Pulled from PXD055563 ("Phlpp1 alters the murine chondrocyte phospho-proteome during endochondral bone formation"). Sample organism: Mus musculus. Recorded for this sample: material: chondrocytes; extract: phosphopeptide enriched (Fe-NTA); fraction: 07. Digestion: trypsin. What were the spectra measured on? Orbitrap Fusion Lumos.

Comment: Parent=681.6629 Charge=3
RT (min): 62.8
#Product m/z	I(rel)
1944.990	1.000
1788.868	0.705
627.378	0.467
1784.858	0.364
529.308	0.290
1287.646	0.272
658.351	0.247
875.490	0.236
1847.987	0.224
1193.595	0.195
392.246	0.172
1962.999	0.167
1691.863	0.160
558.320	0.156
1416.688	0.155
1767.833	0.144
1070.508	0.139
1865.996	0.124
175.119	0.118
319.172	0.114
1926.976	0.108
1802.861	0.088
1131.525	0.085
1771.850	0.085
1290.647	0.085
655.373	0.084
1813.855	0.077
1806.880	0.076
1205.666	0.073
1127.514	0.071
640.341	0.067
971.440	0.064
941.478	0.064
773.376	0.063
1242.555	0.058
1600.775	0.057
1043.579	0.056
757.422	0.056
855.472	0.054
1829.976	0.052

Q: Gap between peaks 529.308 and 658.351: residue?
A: A gap of 129.043 fits glutamate (E), residue mass 129.043.

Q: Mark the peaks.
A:
  175.119 y1
  529.308 y5
  658.351 y6
  773.376 y7
  875.490 b5
  640.341 y6-H2O
  971.440 y9-H3PO4
  1070.508 y10-H3PO4
  1242.555 y12-H3PO4
  1043.579 b7-H3PO4
  1287.646 b9-H3PO4
  1416.688 b10-H3PO4
  1600.775 b12-H3PO4

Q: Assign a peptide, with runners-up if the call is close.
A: (tmtpro)-LERGDVS(ph)EDEPSLGR
How sure: very high, 99%

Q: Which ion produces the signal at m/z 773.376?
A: The peak at m/z 773.376 is assigned to y7, which represents the last 7 residues (DEPSLGR), charge 1+.

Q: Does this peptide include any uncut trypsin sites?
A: 1, on the C-terminal side of R3.

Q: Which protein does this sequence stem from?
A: mRNA cap guanine-N(7) methyltransferase (Rnmt, Q9D0L8), residues 94 to 108.